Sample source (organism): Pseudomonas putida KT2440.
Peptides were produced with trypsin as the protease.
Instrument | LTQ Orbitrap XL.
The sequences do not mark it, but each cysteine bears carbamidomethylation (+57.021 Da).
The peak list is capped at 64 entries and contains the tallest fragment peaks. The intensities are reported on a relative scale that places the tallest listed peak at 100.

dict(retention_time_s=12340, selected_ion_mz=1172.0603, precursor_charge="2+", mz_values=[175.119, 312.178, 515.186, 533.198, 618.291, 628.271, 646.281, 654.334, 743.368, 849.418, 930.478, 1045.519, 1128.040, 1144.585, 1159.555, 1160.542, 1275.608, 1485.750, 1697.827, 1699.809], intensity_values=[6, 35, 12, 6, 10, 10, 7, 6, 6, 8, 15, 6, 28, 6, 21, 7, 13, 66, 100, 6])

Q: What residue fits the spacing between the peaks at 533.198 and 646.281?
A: Difference 113.083, in line with leucine or isoleucine (L/I) (residue mass 113.084).

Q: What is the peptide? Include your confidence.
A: LCDGSLPDPIMVDYLVQDHR (confidence 99%)

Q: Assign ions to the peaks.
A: 175.119 (y1) | 312.178 (y2) | 654.334 (y5) | 930.478 (y7) | 1045.519 (y8) | 1144.585 (y9) | 1275.608 (y10) | 1485.750 (y12) | 743.368 (y12++) | 1697.827 (y14) | 849.418 (y14++) | 533.198 (b5) | 646.281 (b6) | 515.186 (b5-H2O) | 628.271 (b6-H2O) | 618.291 (a6)